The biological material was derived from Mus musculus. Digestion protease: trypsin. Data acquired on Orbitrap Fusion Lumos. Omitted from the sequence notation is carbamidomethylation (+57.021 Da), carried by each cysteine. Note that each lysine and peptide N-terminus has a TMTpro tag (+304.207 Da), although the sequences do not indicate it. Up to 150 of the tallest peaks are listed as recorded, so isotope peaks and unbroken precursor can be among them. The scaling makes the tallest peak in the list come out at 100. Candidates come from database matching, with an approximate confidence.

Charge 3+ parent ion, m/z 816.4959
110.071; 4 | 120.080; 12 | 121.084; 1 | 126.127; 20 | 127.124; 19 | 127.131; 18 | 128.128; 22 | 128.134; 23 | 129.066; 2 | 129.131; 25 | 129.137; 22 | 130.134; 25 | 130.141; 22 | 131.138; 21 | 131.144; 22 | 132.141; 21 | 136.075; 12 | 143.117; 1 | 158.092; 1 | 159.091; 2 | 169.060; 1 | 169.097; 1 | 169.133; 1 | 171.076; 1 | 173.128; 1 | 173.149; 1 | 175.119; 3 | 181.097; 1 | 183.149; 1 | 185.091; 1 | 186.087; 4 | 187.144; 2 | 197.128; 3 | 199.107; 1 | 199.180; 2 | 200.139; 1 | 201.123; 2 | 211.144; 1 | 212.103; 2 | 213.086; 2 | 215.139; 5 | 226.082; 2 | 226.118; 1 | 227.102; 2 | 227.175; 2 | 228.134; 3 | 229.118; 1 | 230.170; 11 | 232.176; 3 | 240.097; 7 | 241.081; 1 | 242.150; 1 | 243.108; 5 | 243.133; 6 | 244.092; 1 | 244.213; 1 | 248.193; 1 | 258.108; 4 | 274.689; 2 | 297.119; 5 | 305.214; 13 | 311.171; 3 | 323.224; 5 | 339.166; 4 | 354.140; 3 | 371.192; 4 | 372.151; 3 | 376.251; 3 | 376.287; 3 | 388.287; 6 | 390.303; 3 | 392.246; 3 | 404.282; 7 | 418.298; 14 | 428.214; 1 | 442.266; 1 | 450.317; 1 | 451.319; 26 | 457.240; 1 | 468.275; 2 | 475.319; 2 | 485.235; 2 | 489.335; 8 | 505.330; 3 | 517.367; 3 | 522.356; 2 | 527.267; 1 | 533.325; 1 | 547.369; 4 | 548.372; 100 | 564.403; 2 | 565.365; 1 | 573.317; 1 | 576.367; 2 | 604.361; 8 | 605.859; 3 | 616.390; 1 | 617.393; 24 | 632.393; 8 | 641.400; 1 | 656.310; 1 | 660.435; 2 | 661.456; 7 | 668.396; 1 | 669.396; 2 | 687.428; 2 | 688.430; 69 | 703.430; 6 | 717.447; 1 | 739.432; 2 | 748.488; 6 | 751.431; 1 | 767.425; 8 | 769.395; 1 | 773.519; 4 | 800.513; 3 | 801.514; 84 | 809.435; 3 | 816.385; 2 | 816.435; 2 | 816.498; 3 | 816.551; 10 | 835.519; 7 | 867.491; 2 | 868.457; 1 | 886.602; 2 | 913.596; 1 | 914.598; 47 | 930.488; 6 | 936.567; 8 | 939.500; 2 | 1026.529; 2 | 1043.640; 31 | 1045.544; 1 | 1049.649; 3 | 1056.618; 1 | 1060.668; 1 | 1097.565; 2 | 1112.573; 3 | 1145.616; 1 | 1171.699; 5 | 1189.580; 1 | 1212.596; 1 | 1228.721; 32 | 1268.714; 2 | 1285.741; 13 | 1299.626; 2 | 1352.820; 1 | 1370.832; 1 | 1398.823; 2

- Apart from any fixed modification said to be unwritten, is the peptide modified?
  No reportable modification.

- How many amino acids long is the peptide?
  Length: 18 residues.

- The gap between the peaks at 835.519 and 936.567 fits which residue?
  With a residue mass of 101.048, threonine (T) matches the gap of 101.048.

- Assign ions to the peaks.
  548.372 [y2], 801.514 [b5], 688.430 [b4], 914.598 [b6], 1228.721 [b9], 1043.640 [b7], 451.319 [y1], 129.131 [reporter ion], 130.134 [reporter ion], 617.393 [b3], 128.134 [reporter ion], 128.128 [reporter ion], 130.141 [reporter ion], 129.137 [reporter ion], 131.144 [reporter ion], 131.138 [reporter ion], 132.141 [reporter ion], 126.127 [reporter ion], 127.124 [reporter ion], 127.131 [reporter ion], 418.298 [b1], 305.214 [whole tag], 1285.741 [b10], 489.335 [b2], 936.567 [y6], 835.519 [y5], 661.456 [y3], 240.097 [int. EQ-H2O], 748.488 [y4], 243.133 [int. LE], 215.139 [int. LT], 243.108 [int. QGG], 1171.699 [b8], 371.192 [int. LEQ], 258.108 [int. EQ], 186.087 [int. QG], 773.519 [a5], 228.134 [int. GGL], 390.303 [a1], 197.128 [int. LT-H2O], 372.151 [int. EQGG], 816.498 [parent^3+], 1049.649 [y7], 886.602 [a6], 274.689 [y2^2+], 1398.823 [b11], 660.435 [a4], 227.175 [int. LL], 187.144 [int. LT-CO], 201.123 [int. SL], 199.180 [int. LL-CO], 1268.714 [b10-NH3], 211.144 [int. LP], 183.149 [int. LP-CO], 1370.832 [a11], 173.128 [int. SL-CO], 428.214 [int. LEQG], 158.092 [int. QG-CO]

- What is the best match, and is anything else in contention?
  LAQALLEQGGLLTSSLPK, secure, 99%

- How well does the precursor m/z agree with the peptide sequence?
  The deviation from the calculated m/z of 816.4958 is +0.1 ppm.

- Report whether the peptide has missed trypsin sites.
  The peptide contains none.

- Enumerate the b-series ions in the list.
  b1, b2, b3, b4, b5, b6, b7, b8, b9, b10 and b11.